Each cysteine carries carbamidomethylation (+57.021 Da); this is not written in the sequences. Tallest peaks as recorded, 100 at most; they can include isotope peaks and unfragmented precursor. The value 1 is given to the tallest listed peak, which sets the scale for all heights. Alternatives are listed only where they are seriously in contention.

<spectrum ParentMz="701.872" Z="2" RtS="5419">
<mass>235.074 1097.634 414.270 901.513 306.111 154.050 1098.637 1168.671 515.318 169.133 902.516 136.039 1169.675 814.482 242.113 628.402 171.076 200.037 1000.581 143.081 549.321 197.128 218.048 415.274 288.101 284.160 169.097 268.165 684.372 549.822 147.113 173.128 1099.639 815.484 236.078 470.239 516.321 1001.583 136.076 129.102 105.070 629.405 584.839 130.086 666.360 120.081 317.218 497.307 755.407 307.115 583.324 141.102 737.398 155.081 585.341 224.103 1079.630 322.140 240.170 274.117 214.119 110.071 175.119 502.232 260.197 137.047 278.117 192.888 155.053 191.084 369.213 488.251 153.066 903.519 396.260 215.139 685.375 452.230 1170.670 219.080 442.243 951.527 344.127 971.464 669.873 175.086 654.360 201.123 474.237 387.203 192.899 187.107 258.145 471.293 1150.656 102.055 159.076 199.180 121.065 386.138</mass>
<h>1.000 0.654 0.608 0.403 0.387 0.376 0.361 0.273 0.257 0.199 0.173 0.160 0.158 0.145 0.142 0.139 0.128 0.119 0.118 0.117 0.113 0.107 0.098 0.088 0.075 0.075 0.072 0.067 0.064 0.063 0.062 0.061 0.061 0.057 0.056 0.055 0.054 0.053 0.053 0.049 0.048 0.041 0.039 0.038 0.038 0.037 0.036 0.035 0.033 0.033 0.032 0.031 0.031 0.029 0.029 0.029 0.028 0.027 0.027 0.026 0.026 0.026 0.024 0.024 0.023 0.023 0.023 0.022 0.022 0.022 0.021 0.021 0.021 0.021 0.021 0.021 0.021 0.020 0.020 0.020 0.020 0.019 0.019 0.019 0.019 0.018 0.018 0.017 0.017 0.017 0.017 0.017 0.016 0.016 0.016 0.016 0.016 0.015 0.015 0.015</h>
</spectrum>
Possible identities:
- SM(ox)APVSWITPGLK - very high, 99%
PTMs: oxidation on M2 | Chemical formula: C64H103N15O18S | Calculated mass: 1401.7326 Da | Cleavages seen: 11 of 12 | Protein match: Alpha-1B-glycoprotein (A1BG, P04217) | Protein's organism: Homo sapiens | Neutral mass: 1401.729 Da | Order taken from the database: S1-M2
Identified fragments: {"129.102": "y1-H2O", "130.086": "y1-NH3", "141.102": "AP-CO internal", "147.113": "y1", "155.081": "PG internal", "169.097": "AP internal", "169.133": "PV-CO internal", "171.076": "b2-CH4SO", "187.107": "VS internal", "191.084": "M(ox)A-CO internal", "197.128": "PV internal", "215.139": "IT internal", "219.080": "M(ox)A internal", "235.074": "b2", "236.078": "b2 M+1", "242.113": "b3-CH4SO", "260.197": "y2", "268.165": "APV internal", "274.117": "SW internal", "278.117": "a3", "284.160": "PVS internal", "288.101": "b3-H2O", "306.111": "b3", "307.115": "b3 M+1", "317.218": "y3", "369.213": "ITPG internal", "387.203": "SWI internal", "396.260": "y4-H2O", "414.270": "y4", "415.274": "y4 M+1", "470.239": "PVSW internal", "474.237": "a5", "488.251": "SWIT internal", "497.307": "y5-H2O", "502.232": "b5", "515.318": "y5", "516.321": "y5 M+1", "549.321": "y10^2", "549.822": "y10^2 M+1", "583.324": "PVSWI internal", "584.839": "y11^2", "585.341": "y11^2 M+1", "628.402": "y6", "629.405": "y6 M+1", "669.873": "precursor-CH4SO^2", "684.372": "PVSWIT internal", "685.375": "PVSWIT internal M+1", "814.482": "y7", "815.484": "y7 M+1", "901.513": "y8", "902.516": "y8 M+1", "903.519": "y8 M+2", "971.464": "b9-H2O", "1000.581": "y9", "1001.583": "y9 M+1", "1079.630": "y10-H2O", "1097.634": "y10", "1098.637": "y10 M+1", "1099.639": "y10 M+2", "1150.656": "y11-H2O", "1168.671": "y11", "1169.675": "y11 M+1", "1170.670": "y11 M+2"}

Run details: The sample was obtained from Homo sapiens. Conditions of this sample: extract: depleted plasma, basic reversed-phase peptide fraction; fraction: 5. The data were collected using HCD fragmentation.